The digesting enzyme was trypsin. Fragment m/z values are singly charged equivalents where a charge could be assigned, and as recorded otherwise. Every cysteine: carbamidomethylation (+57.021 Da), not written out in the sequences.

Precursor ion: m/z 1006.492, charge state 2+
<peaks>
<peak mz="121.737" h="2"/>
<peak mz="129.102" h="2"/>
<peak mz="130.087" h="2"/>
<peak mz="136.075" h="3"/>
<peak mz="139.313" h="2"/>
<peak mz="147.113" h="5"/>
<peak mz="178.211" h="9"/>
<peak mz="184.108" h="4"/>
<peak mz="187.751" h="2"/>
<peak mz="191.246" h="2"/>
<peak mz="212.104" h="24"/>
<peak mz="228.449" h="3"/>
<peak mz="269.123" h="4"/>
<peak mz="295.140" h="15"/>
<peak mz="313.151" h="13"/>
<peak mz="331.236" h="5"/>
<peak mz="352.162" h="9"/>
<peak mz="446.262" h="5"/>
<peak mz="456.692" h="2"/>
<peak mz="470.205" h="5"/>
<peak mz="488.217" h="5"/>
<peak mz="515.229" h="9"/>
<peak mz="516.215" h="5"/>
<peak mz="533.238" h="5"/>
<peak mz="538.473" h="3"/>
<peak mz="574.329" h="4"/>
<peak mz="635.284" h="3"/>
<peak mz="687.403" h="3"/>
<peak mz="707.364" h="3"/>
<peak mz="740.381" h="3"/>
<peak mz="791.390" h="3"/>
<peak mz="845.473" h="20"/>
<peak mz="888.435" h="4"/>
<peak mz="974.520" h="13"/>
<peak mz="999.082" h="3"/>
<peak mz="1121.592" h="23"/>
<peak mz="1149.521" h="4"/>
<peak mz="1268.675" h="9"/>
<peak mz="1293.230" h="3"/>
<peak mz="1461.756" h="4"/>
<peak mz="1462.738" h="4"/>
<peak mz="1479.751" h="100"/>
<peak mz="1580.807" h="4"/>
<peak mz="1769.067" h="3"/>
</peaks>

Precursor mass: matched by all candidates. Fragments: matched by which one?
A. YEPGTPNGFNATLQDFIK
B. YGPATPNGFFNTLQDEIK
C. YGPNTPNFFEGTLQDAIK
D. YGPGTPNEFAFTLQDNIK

Option C. Matched b and y ions per candidate: 1 for A, 1 for B, 13 for C and 1 for D.

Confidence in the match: 0.99
Identified fragments: 1479.751 y13; 212.104 PN internal; 1121.592 y10; 845.473 y8; 295.140 PNT-18 internal; 313.151 PNT internal; 974.520 y9; 515.229 b5-18; 1268.675 y11; 446.262 y4; 147.113 y1; 331.236 y3; 516.215 b5-17; 533.238 b5; 1149.521 b10-18; 1580.807 y14; 184.108 PN-28 internal; 574.329 y5; 1461.756 y13-18; 1462.738 y13-17; 635.284 PNFFE internal; 687.403 y6; 740.381 y13^2+; 136.075 Y immonium; 130.087 y1-17; 129.102 y1-18